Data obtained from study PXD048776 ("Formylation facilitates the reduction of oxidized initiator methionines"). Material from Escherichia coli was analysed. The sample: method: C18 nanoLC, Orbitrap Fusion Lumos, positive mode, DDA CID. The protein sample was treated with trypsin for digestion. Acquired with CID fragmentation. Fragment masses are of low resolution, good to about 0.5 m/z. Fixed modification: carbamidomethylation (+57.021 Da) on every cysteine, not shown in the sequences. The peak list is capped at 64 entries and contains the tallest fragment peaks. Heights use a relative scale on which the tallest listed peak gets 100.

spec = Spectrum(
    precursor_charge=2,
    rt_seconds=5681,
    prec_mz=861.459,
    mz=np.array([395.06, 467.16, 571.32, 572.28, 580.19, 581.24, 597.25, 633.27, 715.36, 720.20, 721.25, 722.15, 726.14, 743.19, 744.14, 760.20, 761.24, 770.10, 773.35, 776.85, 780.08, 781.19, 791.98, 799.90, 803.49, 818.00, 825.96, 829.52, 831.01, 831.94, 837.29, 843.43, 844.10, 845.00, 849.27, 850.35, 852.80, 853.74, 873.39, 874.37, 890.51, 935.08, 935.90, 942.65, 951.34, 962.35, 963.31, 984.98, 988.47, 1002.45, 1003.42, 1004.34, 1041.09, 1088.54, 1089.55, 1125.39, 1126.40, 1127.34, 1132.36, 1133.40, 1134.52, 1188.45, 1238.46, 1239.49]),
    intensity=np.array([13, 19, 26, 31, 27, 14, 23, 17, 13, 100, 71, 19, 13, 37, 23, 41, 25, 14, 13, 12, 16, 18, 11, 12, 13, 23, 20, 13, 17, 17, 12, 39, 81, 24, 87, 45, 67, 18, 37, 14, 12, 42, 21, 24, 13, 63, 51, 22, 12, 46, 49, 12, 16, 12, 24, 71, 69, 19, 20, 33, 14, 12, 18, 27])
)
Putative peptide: QIEILYIEPIDGYR
Estimated confidence: 90%
Molecular formula: C80H124N18O24 | Calculated monoisotopic mass: 1720.9036 Da | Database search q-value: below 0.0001 | Source protein: Glucans biosynthesis protein D (mdoD, Q8X9V1) | Taxon: Escherichia coli | Order not fixed by the main ion series: Q1-I4, P9-D11, G12-R14
Peaks accounted for: 395.06 = y3 | 467.16 = b4-NH3 | 580.19 = b5-NH3 | 581.24 = b5-NH3 M+1 | 597.25 = b5 | 720.20 = y6 | 743.19 = b6-NH3 | 744.14 = b6-NH3 M+1 | 760.20 = b6 | 761.24 = b6 M+1 | 849.27 = y7 | 850.35 = y7 M+1 | 852.80 = parent-H2O(2+) | 873.39 = b7 | 874.37 = b7 M+1 | 962.35 = y8 | 1002.45 = b8 | 1125.39 = y9 | 1238.46 = y10